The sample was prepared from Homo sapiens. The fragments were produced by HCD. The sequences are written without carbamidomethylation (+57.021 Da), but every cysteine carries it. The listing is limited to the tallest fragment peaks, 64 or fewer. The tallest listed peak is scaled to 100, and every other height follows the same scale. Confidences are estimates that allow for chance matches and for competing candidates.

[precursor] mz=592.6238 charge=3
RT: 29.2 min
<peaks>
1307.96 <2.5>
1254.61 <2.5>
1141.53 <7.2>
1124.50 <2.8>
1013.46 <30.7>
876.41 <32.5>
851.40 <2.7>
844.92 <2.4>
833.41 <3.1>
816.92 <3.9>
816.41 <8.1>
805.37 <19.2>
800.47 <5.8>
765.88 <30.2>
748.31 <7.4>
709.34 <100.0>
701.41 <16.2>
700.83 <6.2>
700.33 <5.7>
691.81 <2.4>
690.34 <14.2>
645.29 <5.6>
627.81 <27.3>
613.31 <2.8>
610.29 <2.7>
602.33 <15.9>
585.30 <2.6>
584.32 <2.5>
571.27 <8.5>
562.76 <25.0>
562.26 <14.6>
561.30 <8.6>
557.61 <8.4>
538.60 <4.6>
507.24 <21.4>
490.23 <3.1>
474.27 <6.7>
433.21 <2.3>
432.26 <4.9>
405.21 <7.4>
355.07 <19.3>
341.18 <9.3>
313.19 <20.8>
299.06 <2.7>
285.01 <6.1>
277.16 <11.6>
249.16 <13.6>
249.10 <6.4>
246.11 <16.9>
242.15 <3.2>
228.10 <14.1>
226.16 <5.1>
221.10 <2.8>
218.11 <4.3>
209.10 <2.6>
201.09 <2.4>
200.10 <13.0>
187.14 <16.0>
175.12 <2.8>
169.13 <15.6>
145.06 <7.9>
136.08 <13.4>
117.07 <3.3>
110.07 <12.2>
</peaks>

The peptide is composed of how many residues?
The peptide is 15 residues long.

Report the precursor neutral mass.
1774.850 Da, found by subtracting 1.00728 from the m/z and multiplying the difference by 3.

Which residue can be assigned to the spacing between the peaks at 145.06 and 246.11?
Observed 101.05, residue mass 101.05, matched to threonine (T).

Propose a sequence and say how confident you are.
  SGTIYLQHADEEREK, 99%

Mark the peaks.
432.26: y3
561.30: y4
690.34: y5
805.37: y6
876.41: y7
1013.46: y8
507.24: y8++
1141.53: y9
571.27: y9++
1254.61: y10
627.81: y10++
709.34: y11++
765.88: y12++
816.41: y13++
844.92: y14++
145.06: b2
246.11: b3
1124.50: y9-NH3
562.26: y9-H2O++
562.76: y9-NH3++
700.33: y11-H2O++
700.83: y11-NH3++
228.10: b3-H2O
341.18: b4-H2O
117.07: a2
218.11: a3
209.10: int(HA)
242.15: int(LQ)
249.16: int(IY-CO)
277.16: int(IY)
405.21: int(YLQ)
110.07: immonium H
136.08: immonium Y

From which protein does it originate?
Nuclear pore glycoprotein p62 (NUP62, P37198), residues 418 to 432.

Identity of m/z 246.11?
m/z 246.11 is assigned as b3, that is, the first 3 residues (SGT), charge 1+.